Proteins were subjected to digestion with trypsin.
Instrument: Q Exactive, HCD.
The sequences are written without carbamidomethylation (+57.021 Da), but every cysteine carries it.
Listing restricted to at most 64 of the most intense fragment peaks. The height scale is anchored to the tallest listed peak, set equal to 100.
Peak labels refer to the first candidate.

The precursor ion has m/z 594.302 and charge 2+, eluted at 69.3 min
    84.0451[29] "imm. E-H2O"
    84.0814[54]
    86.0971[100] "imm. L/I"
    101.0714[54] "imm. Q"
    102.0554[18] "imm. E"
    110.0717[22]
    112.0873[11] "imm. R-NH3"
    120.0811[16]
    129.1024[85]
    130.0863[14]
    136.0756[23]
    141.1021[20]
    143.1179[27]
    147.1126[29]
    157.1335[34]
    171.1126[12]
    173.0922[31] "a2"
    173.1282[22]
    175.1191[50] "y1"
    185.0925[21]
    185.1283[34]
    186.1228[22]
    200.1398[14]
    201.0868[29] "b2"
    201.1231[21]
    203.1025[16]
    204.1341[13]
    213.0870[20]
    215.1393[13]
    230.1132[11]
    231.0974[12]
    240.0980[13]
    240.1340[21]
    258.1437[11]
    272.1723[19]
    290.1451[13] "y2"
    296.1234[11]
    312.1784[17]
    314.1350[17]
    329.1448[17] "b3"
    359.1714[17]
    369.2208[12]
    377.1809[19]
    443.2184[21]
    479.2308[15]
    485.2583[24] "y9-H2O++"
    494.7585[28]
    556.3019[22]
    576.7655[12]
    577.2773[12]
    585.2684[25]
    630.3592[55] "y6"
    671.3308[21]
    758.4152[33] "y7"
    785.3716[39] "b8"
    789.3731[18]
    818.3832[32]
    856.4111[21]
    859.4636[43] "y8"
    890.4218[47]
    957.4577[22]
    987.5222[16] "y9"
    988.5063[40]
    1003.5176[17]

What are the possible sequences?
AEQTQGGLIS(+27.99)R
Chance of being right: 0.90
Other candidates: none in contention

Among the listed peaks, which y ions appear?
y1, y2, y6, y7, y8 and y9.